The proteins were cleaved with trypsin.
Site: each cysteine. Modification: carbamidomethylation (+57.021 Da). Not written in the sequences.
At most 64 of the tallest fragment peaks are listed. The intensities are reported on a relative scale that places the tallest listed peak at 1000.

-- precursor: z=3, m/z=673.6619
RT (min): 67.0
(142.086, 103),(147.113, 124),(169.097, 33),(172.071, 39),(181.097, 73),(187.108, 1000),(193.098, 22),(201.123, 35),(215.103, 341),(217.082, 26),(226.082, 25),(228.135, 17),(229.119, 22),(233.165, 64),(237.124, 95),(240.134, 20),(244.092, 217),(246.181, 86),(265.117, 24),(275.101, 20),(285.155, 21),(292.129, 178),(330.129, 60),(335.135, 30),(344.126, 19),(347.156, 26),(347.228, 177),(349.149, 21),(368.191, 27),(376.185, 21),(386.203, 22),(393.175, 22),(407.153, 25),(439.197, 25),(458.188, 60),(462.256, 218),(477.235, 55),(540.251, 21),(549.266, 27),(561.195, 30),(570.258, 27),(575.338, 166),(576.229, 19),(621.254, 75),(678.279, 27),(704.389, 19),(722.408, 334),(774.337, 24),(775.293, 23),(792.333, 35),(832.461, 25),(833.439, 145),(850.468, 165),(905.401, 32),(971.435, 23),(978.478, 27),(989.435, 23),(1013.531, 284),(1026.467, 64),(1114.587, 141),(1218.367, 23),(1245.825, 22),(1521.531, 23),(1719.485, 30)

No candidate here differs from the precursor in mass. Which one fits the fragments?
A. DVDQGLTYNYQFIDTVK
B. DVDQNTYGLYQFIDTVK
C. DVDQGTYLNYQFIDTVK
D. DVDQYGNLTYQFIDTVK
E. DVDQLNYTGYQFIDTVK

The answer is D. For the b and y ions, the match counts are 11 for A, 11 for B, 11 for C, 15 for D and 11 for E.

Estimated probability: 99%
Ion assignments:
a2	187.108
b2	215.103
y6	722.408
y8	1013.531
y4	462.256
internal DQ	244.092
internal QY	292.129
y3	347.228
y5	575.338
y7	850.468
y7-NH3	833.439
y9	1114.587
y1	147.113
internal TY-CO	237.124
y2	246.181
b5	621.254
b3	330.129
b4	458.188
internal FIDT	477.235
internal GN	172.071
internal TV	201.123
b8	905.401
internal YGN	335.135
b6	678.279
internal DT	217.082
internal DQY	407.153
y7-H2O	832.461
internal YQF	439.197
internal TY	265.117
b7-NH3	775.293
internal GNLT	386.203
internal TYQ	393.175
internal ID	229.119
internal FID	376.185
internal QYG	349.149
internal GNL	285.155
internal NL	228.135